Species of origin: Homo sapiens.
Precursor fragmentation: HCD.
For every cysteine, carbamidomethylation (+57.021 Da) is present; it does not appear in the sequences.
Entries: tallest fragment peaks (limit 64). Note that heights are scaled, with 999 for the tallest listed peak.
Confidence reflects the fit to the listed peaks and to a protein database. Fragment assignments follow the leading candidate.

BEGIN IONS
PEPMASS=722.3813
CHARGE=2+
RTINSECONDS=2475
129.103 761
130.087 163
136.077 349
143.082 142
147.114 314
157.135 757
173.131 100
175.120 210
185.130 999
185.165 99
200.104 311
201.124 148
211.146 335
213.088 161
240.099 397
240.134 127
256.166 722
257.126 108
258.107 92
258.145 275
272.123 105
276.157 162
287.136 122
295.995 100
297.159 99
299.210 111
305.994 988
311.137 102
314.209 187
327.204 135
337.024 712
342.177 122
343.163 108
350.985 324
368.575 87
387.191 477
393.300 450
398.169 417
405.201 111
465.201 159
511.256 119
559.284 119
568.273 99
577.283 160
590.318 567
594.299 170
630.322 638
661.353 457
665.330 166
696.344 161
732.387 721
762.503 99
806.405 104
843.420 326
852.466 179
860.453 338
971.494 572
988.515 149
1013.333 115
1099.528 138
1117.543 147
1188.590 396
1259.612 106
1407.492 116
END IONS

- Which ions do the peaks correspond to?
  y1 +K (147.11); y2 +E (276.16); y3 +E (405.20); y5 +GK (590.32); y6 +A (661.35); y7 +A (732.39); y8 +Q (860.45); y9 +Q (988.52); y10 +Q(deam) (1117.54); y10^2 (559.28); y11 +A (1188.59); y12 +A (1259.61); y12^2 (630.32); b2 +AL (185.13); b3 +A (256.17); b4 +A (327.20); y1-H2O (129.10); y1-NH3 (130.09); y2-H2O (258.15); y3-H2O (387.19); y8-NH3 (843.42); y9-NH3 (971.49); y10-H2O (1099.53); a2 (157.14); a4 (299.21); AA internal (143.08); QA internal (200.10); QQ internal (257.13)

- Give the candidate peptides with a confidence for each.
  ALAAQ(deam)QQAAGKEEK
Conf.: very high
Not ruled out: none close